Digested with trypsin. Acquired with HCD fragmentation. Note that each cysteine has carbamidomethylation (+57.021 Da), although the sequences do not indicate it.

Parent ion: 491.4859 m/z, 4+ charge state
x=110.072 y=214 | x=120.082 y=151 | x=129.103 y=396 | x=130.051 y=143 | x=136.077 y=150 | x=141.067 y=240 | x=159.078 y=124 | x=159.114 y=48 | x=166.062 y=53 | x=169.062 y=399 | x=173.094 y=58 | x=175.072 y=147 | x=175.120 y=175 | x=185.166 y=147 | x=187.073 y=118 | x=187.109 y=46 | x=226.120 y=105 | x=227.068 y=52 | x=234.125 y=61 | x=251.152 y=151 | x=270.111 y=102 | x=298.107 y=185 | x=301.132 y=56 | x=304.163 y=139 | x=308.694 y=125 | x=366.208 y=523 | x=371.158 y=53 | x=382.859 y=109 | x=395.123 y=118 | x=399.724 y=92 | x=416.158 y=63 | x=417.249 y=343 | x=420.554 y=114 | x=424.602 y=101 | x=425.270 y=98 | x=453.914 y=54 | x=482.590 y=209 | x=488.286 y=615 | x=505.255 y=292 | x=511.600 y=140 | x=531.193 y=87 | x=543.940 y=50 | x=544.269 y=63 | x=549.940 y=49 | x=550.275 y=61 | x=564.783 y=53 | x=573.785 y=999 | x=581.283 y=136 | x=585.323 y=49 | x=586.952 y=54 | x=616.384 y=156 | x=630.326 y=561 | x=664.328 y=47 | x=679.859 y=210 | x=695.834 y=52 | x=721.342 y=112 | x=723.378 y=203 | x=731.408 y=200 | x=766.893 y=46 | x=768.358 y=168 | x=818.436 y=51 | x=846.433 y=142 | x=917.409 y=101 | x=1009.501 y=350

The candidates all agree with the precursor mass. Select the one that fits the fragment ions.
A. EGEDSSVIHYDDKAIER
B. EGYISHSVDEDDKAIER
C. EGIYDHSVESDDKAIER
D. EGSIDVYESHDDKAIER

A, that is, EGEDSSVIHYDDKAIER. Compare the matched b and y ions: 22 for A, 10 for B, 11 for C and 10 for D.

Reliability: 0.99
Ion assignments: y9++ at 573.785 | y4 at 488.286 | y10++ at 630.326 | y6++ at 366.208 | b2-H2O at 169.062 | y8 at 1009.501 | y3 at 417.249 | y8++ at 505.255 | imm(H) at 110.072 | y11++ at 679.859 | y12+++ at 482.590 | y12++ at 723.378 | y6 at 731.408 | b3-H2O at 298.107 | y1 at 175.120 | y5 at 616.384 | internal IH at 251.152 | imm(Y) at 136.077 | internal SS at 175.072 | y7 at 846.433 | y13+++ at 511.600 | y2 at 304.163 | y5++ at 308.694 | a2 at 159.078 | b2 at 187.073 | y10+++ at 420.554 | y9+++ at 382.859 | internal HYD at 416.158 | y14+++ isotope at 550.275 | internal HY at 301.132 | y9-H2O++ at 564.783 | y14+++ at 549.940 | internal SV-CO at 159.114 | internal SV at 187.109 | y13++ at 766.893